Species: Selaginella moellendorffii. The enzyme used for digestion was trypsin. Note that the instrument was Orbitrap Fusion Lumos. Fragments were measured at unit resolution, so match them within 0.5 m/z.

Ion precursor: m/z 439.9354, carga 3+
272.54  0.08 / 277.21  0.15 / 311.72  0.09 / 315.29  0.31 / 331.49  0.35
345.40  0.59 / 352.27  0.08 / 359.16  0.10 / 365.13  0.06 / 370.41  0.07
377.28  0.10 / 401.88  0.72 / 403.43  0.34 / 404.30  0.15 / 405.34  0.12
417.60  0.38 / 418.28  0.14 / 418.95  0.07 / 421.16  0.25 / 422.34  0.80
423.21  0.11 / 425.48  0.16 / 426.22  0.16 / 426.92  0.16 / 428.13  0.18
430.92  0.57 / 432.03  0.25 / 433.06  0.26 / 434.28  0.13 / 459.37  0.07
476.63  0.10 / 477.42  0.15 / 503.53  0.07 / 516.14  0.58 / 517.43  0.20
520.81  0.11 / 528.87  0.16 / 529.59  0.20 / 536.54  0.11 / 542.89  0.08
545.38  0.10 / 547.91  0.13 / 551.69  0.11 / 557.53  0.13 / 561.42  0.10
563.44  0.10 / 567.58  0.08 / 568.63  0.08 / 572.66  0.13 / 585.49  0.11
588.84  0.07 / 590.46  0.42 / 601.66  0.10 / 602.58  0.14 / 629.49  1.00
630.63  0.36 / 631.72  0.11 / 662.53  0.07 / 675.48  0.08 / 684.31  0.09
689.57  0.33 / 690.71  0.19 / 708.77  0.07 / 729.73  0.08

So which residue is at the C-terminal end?
R, that is, arginine.

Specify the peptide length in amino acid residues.
The peptide has 11 residues.

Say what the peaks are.
629.49 y5+; 315.29 y5++; 365.13 y6++; 477.42 b4+; 590.46 b5+; 689.57 b6+; 345.40 b6++; 401.88 b7++; 516.14 b9++; 572.66 b10++; 630.63 y5+ 13C; 690.71 b6+ 13C

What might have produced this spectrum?
KYGQIVLDILR
Conf.: 95%
Other possibilities: n/a

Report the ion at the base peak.
m/z 629.49 is y5+: the last 5 residues (LDILR), charge 1+.